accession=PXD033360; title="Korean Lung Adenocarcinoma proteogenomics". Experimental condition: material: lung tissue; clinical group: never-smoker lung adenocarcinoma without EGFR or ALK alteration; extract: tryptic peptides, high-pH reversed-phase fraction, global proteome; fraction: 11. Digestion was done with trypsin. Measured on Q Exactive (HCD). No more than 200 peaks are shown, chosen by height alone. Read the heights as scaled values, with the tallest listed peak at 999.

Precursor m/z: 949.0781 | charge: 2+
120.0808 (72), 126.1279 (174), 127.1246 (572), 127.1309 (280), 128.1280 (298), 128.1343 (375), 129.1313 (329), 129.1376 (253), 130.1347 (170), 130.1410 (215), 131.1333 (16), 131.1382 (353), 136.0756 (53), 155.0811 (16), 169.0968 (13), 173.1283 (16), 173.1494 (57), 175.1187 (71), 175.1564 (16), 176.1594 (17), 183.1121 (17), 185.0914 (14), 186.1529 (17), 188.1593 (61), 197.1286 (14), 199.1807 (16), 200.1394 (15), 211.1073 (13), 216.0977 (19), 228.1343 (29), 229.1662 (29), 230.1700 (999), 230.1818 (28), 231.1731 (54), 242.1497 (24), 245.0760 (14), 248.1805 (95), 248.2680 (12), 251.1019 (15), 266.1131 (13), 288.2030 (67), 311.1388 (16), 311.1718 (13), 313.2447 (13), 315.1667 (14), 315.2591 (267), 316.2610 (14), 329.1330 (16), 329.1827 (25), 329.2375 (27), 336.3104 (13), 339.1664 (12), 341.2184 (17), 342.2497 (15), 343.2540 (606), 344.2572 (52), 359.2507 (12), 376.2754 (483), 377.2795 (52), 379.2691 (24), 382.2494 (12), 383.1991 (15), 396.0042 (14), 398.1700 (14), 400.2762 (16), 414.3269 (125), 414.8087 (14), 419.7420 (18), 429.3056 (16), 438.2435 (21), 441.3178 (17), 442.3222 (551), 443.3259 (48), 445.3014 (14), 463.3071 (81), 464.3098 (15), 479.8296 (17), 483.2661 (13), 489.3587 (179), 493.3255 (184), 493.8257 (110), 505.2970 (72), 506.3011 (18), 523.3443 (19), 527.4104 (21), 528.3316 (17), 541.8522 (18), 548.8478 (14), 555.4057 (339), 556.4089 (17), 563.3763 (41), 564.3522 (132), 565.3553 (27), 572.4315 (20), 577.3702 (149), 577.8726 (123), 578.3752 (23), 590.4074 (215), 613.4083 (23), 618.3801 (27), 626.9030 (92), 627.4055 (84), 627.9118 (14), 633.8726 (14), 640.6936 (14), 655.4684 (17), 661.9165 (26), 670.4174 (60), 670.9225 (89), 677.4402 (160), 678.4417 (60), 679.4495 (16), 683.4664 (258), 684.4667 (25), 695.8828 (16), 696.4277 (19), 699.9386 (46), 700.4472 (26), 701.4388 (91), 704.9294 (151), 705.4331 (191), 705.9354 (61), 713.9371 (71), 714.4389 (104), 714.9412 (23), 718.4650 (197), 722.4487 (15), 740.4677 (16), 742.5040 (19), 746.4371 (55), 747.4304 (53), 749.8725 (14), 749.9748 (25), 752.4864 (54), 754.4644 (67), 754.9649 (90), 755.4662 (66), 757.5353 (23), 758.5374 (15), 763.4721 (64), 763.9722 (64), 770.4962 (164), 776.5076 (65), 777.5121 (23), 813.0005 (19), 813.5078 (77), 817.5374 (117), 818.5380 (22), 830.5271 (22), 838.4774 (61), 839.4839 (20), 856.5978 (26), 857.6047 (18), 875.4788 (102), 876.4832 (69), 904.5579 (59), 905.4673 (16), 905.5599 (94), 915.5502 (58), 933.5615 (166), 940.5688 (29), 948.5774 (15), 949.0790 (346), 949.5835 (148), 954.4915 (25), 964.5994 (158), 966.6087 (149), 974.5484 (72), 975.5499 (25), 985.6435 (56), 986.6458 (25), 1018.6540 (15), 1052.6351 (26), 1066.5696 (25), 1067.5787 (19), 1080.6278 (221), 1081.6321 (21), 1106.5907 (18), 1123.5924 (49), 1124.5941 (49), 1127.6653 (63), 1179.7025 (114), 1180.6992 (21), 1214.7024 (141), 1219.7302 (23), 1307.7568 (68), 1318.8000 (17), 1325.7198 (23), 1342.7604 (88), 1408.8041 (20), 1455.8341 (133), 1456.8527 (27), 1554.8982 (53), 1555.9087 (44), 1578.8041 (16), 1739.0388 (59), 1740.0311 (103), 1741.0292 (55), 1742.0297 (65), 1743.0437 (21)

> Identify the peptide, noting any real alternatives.
(tmt)-LVIQSYFVQTLK(tmt)
Est. probability: 99%
Other possibilities: none in contention

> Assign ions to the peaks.
120.0808: Imm-F
126.1279: reporter
127.1246: reporter
127.1309: reporter
128.1280: reporter
128.1343: reporter
129.1313: reporter
129.1376: reporter
130.1347: reporter
130.1410: reporter
131.1333: reporter
131.1382: reporter
136.0756: Imm-Y
200.1394: internal VQ-CO
216.0977: internal QS
228.1343: internal VQ
230.1700: whole tag
231.1731: whole tag M+1
242.1497: internal IQ
251.1019: internal SY
311.1388: internal YF
311.1718: internal IQS-H2O
315.2591: a1
316.2610: a1 M+1
329.1827: internal IQS
341.2184: internal VIQ
343.2540: b1
344.2572: b1 M+1
359.2507: y1-NH3
376.2754: y1
377.2795: y1 M+1
398.1700: internal SYF
414.3269: a2
442.3222: b2
443.3259: b2 M+1
489.3587: y2
527.4104: a3
555.4057: b3
556.4089: b3 M+1
590.4074: y3
655.4684: a4
683.4664: b4
684.4667: b4 M+1
701.4388: y4-NH3
718.4650: y4
742.5040: a5
752.4864: b5-H2O
770.4962: b5
817.5374: y5
818.5380: y5 M+1
905.5599: a6
915.5502: b6-H2O
933.5615: b6
940.5688: precursor-NH3(2+)
949.0790: precursor(2+)
949.5835: precursor(2+) M+1
964.5994: y6
1052.6351: a7
1080.6278: b7
1081.6321: b7 M+1
1127.6653: y7
1179.7025: b8
1180.6992: b8 M+1
1214.7024: y8
1307.7568: b9
1325.7198: y9-NH3
1342.7604: y9
1408.8041: b10
1455.8341: y10
1554.8982: y11
1555.9087: y11 M+1